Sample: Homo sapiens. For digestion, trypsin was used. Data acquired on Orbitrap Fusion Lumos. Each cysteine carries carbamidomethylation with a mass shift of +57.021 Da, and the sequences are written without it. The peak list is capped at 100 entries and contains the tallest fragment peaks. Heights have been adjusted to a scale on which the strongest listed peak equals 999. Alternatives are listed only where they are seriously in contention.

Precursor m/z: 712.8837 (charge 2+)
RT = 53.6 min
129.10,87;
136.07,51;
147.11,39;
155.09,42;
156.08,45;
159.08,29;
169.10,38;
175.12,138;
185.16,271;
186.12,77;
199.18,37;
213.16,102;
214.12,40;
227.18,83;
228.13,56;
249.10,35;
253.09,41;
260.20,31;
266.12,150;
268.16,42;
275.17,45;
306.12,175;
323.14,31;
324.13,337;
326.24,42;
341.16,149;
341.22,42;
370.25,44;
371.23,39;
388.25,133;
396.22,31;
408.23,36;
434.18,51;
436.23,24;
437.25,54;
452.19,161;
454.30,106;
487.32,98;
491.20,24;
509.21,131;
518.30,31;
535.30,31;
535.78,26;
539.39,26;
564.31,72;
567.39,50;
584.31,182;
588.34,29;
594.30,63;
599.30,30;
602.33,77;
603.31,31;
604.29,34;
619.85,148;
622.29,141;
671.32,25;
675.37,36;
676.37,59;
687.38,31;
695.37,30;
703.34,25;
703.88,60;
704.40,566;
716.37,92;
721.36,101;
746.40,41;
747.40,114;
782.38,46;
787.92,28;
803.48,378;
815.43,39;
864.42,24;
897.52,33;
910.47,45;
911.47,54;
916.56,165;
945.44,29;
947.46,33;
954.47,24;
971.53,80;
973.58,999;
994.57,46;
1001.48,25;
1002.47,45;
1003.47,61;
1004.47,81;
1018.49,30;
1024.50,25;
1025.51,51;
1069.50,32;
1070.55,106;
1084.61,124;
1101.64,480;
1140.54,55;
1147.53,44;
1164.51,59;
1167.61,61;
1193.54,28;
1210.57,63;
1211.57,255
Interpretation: ADHQGIVPAVYVR [99%]
Mods: none; Theoretical neutral mass: 1423.7572 Da; Precursor mass error: -3.1 ppm; Bond coverage: 8 of 12; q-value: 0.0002; Measured neutral mass: 1423.753 Da; Cleavage: one end was not made by the enzyme
Peaks accounted for:
  136.07 immonium Y
  159.08 a2
  169.10 internal PA
  175.12 y1
  185.16 internal IV-CO
  213.16 internal IV
  253.09 internal DH
  266.12 internal HQ
  268.16 internal VPA
  306.12 b3-H2O
  323.14 internal HQG
  324.13 b3
  434.18 b4-H2O
  436.23 internal HQGI
  437.25 y3
  452.19 b4
  491.20 b5-H2O
  509.21 b5
  594.30 a6
  619.85 y11++
  622.29 b6
  687.38 y6-NH3
  703.88 prec-H2O++
  704.40 y6
  721.36 b7
  803.48 y7
  916.56 y8
  973.58 y9
  1084.61 y10-NH3
  1101.64 y10